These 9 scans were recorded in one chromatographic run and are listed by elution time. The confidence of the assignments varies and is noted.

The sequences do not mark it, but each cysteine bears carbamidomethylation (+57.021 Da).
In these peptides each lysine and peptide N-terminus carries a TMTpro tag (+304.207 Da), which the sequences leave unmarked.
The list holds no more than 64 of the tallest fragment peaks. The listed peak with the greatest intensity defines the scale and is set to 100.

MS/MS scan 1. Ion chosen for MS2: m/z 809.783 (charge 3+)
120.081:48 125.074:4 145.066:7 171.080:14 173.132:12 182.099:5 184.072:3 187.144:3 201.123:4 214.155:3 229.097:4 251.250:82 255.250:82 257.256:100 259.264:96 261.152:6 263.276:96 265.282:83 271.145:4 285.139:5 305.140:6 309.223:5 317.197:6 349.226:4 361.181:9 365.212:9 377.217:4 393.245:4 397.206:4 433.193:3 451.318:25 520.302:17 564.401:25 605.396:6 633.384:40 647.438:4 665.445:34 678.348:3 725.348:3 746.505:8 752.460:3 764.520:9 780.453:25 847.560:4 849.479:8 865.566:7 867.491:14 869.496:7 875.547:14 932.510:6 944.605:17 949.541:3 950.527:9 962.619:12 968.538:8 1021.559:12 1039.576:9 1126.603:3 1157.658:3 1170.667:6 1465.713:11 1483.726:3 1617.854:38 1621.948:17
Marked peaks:
120.08  imm(F)
451.32  y1+
520.30  b2+
564.40  y2+
605.40  a3+
633.38  b3+
647.44  y3-H2O+
665.45  y3+
746.51  y4-H2O+
752.46  a4+
764.52  y4+
780.45  b4+
847.56  y5-H2O+
849.48  b5-H2O+
865.57  y5+
867.49  b5+
944.61  y6-H2O+
950.53  b6-H2O+
962.62  y6+
968.54  b6+
1021.56  b7-H2O+
1039.58  b7+
1126.60  b8+
1465.71  b11+
Rank 1: SQIFSTASD[Dehydrated]NQPTVTIK
Confidence: low
Other possibilities: SQIFSTASDNQPT[Dehydrated]VTIK, very low; SQIFSTAS[Dehydrated]DNQPTVTIK, very low
The peaks do not settle the modification site.

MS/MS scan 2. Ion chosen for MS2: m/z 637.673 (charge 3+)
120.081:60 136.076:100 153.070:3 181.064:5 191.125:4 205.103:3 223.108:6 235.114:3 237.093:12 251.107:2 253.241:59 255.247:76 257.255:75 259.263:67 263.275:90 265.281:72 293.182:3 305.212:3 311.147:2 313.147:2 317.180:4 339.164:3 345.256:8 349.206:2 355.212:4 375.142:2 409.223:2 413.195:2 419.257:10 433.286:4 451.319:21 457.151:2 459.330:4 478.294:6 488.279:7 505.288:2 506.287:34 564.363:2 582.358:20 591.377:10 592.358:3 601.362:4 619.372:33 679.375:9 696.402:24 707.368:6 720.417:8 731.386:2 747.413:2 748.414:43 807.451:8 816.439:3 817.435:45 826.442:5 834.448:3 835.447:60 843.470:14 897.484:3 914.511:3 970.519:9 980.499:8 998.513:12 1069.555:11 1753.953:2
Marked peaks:
120.08  imm(F)
305.21  tag ion
419.26  b1+
451.32  y1+
478.29  a2+
488.28  b2-H2O+
506.29  b2+
582.36  y2+
591.38  a3+
601.36  b3-H2O+
619.37  b3+
679.38  y3-NH3+
696.40  y3+
720.42  a4+
731.39  b4-NH3+
748.41  b4+
807.45  a5+
817.44  b5-H2O+
826.44  y4-NH3+
835.45  b5+
843.47  y4+
897.48  y5-NH3+
914.51  y5+
Rank 1: NSLESCAFNMK picked at isotope +2
Confidence: high
Other possibilities: none found

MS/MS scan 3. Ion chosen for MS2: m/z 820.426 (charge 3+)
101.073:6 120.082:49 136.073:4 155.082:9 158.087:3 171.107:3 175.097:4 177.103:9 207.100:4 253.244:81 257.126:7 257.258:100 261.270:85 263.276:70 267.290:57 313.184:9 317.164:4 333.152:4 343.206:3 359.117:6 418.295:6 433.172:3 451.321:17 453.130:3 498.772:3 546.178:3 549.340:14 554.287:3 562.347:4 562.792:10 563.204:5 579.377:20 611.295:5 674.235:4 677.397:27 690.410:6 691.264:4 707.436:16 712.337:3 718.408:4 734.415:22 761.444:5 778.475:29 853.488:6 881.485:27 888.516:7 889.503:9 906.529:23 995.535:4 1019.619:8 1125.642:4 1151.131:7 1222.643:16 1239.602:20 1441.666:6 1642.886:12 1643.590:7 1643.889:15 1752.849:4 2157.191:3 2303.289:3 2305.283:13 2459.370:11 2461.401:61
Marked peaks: no ion series assigned
Rank 1: no reliable match

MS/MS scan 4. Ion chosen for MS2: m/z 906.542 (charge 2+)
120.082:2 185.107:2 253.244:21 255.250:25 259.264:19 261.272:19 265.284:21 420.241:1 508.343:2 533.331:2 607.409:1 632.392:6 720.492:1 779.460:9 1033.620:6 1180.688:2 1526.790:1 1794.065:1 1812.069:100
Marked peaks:
120.08  imm(F)
420.24  b1+
508.34  y2+
607.41  y3+
632.39  b3+
720.49  y4+
779.46  b4+
1033.62  y7+
1180.69  y8+
1812.07  precursor+
Rank 1: DLVFPSEIVGK
Confidence: high
Other possibilities: none found

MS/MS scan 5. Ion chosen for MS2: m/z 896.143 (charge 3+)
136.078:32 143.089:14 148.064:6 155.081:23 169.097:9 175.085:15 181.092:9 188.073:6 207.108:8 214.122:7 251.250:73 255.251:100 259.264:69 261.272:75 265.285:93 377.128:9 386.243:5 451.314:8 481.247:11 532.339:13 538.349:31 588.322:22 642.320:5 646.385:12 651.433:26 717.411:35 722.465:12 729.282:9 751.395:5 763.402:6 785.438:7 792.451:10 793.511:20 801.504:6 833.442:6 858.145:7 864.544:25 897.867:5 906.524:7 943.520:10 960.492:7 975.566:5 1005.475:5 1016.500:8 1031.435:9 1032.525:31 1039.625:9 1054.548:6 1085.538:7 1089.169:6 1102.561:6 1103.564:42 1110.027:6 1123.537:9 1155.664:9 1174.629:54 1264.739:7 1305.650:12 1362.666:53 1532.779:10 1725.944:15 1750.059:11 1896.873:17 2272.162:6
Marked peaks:
136.08  imm(Y)
451.31  y1+
532.34  b2+
538.35  y2+
646.39  b3+
651.43  y3+
717.41  b4+
722.47  y4+
793.51  y5+
864.54  y6+
975.57  y7+
1032.53  b7+
1085.54  b8-H2O+
1103.56  b8+
1725.94  y15+
Rank 1: NINADEAAAM[Oxidation]GAVYQ[Ammonia-loss]AAALSK
Confidence: very low
Other possibilities: none found

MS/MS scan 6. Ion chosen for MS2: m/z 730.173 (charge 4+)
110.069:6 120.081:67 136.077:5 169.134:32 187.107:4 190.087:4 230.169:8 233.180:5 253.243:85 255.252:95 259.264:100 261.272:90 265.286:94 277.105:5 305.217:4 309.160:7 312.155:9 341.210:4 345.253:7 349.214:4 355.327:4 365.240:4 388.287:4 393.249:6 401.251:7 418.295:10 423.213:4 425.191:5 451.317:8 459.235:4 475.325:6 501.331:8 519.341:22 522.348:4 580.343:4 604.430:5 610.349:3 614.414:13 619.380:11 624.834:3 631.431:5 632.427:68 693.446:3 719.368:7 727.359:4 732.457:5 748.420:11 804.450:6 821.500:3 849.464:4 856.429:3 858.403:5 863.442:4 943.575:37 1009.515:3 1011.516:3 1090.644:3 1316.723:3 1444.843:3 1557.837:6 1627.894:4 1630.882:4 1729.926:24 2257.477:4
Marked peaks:
120.08  imm(F)
312.16  int(PVD)
418.30  b1+
423.21  y5-NH3++
451.32  y1+
501.33  b2-H2O+
519.34  b2+
522.35  y2+
604.43  a3+
614.41  b3-H2O+
619.38  y3-NH3+
632.43  b3+
748.42  y4-NH3+
943.58  b6+
1009.52  y6+
1090.64  b7+
1627.89  y9+
Rank 1: ITLPVDFVTADKFD[Dehydrated]ENAK
Confidence: low
Other possibilities: ITLPVDFVTAD[Dehydrated]KFDENAK, very low; ITLPVDFVT[Dehydrated]ADKFDENAK, very low; ITLPVDFVTADKFDE[Dehydrated]NAK, very low
The peaks do not settle the modification site.

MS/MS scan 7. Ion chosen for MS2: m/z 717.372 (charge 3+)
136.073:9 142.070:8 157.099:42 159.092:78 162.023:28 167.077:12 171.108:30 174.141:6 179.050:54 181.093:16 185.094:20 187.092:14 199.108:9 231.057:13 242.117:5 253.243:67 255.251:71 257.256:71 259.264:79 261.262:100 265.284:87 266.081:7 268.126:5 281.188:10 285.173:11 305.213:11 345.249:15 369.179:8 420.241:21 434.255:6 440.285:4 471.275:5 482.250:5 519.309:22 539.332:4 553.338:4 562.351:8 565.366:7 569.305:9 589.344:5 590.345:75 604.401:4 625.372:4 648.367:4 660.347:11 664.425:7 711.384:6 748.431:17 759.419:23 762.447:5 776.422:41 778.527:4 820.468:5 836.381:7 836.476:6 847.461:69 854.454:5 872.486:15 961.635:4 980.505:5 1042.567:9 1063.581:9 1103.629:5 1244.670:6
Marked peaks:
159.09  imm(W)
179.05  y1+
266.08  y2+
305.21  tag ion
420.24  b1+
519.31  b2+
562.35  a3+
590.35  b3+
748.43  a4+
776.42  b4+
836.38  y8+
847.46  b5+
Rank 1: DVAWAPSIGLPTSTIASC
Confidence: high
Other possibilities: none found

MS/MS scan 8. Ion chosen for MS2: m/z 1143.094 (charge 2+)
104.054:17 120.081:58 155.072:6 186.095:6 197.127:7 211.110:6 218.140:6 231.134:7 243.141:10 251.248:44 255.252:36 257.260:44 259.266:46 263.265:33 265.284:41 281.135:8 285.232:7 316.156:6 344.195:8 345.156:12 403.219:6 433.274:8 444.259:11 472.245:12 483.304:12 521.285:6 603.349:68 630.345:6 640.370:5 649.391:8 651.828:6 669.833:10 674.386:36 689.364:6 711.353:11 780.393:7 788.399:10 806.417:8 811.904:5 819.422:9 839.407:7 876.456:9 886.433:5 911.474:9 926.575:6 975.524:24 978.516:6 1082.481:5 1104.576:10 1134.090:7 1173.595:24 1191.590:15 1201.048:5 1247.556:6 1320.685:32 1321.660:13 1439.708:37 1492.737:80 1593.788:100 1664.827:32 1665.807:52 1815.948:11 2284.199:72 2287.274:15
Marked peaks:
104.05  imm(M)
120.08  imm(F)
344.20  int(PFV)
603.35  b3+
674.39  b4+
788.40  b5-NH3+
876.46  b6+
975.52  b7+
1104.58  b8+
1134.09  precursor-H2O++
1173.60  b9-H2O+
1191.59  b9+
1321.66  b10-NH3+
1439.71  b11+
1492.74  b12-H2O+
1593.79  b13-H2O+
1664.83  b14-H2O+
1665.81  b14-NH3+
Rank 1: NPSAMAVESFTATAPFVQI
Confidence: low
Other possibilities: none found

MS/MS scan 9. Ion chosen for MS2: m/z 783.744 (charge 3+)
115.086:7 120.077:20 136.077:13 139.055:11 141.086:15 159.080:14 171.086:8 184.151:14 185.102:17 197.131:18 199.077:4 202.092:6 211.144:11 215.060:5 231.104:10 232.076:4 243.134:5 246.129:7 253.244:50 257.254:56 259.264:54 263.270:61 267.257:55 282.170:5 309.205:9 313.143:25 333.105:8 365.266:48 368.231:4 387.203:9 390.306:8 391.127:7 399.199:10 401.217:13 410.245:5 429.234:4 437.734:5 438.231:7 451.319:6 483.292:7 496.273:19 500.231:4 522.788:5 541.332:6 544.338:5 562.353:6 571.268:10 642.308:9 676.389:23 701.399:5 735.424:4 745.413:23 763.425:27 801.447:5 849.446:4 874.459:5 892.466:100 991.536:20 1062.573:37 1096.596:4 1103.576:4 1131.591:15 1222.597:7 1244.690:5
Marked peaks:
243.13  y2-NH3+
387.20  int(CLL)
390.31  a1+
541.33  y5+
544.34  b3-H2O+
562.35  b3+
676.39  b4+
745.41  b5-H2O+
763.43  b5+
874.46  b6-H2O+
892.47  b6+
991.54  b7+
1062.57  b8+
1222.60  b9+
Rank 1: IGSNSEVACLLASSDPLAQI
Confidence: high
Other possibilities: none found

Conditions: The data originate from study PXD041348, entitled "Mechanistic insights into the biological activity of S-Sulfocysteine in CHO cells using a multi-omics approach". Sample: Cricetulus griseus. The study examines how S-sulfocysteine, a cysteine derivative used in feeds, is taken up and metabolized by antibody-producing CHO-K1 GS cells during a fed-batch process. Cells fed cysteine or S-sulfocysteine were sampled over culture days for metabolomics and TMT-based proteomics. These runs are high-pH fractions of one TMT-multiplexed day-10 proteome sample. Sample conditions: run type: fraction series; strain: CHO-K1 GS; material: cells; extract: tryptic peptides, high pH reversed-phase fraction; fraction: fraction 3. Proteins were proteolysed with trypsin. Spectra were acquired on timsTOF Pro.